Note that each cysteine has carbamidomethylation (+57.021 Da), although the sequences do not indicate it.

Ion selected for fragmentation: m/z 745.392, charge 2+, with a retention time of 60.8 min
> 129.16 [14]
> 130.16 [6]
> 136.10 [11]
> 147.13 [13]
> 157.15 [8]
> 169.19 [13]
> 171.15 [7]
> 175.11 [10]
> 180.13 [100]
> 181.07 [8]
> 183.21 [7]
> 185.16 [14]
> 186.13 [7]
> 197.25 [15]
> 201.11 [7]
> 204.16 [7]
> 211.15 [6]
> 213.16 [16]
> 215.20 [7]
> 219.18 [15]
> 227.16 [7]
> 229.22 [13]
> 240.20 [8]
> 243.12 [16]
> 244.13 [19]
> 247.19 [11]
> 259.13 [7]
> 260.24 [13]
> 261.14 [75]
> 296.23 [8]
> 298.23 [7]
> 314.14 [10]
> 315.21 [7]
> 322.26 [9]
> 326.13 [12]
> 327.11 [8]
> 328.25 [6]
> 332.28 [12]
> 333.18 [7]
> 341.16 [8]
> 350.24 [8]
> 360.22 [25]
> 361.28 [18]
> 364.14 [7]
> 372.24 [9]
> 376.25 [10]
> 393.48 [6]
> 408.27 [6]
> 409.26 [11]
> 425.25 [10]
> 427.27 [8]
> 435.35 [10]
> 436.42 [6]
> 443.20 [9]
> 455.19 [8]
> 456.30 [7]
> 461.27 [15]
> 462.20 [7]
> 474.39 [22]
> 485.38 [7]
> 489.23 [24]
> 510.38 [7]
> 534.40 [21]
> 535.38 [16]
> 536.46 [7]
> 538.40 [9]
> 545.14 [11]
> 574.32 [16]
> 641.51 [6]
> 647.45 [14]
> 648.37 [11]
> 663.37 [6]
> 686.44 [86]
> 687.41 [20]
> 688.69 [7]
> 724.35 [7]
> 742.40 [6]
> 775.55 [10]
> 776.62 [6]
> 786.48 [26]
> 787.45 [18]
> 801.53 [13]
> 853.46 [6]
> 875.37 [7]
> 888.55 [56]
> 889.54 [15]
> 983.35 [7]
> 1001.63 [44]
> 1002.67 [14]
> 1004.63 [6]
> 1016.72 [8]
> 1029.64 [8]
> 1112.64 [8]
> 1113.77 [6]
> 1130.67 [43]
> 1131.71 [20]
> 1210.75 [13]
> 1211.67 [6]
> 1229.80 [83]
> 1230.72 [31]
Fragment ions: {"129.16": "y1-H2O+", "147.13": "y1+", "243.12": "b2-H2O+", "260.24": "y2+", "261.14": "b2+", "332.28": "a3+", "360.22": "b3+", "361.28": "y3+", "461.27": "a4+", "474.39": "y4+", "489.23": "b4+", "574.32": "a5+", "686.44": "y6+", "687.41": "y6+ isotope", "786.48": "b7-H2O+", "801.53": "y7+", "888.55": "y8+", "889.54": "y8+ isotope", "1001.63": "y9+", "1002.67": "y9+ isotope", "1112.64": "y10-H2O+", "1113.77": "y10-H2O+ isotope", "1130.67": "y10+", "1131.71": "y10+ isotope", "1229.80": "y11+"}
Rank 1: LM(ox)VEISDPDLTLK (confidence 99%)
Calculated mass: 1488.7745 Da; Share of listed intensity explained: 47%; Bond coverage: 10 of 12; Protein: Myosin-binding protein C, fast-type (MYBPC2, Q14324); Residues: 276-288

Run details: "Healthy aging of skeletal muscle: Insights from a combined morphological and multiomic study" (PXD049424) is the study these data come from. Organism: Homo sapiens. Cryosections lysed in SDS buffer with sonication, reduced (TCEP), alkylated (IAA), S-Trap trypsin digestion; nano-LC C18 120 min gradient, DIA acquisition on Orbitrap with iRT standards; MaxQuant library-based LFQ. The peptides come from proteins digested with trypsin. Note that the data were acquired on Orbitrap Fusion Lumos with HCD fragmentation. Fragment masses are of low resolution, good to about 0.5 m/z.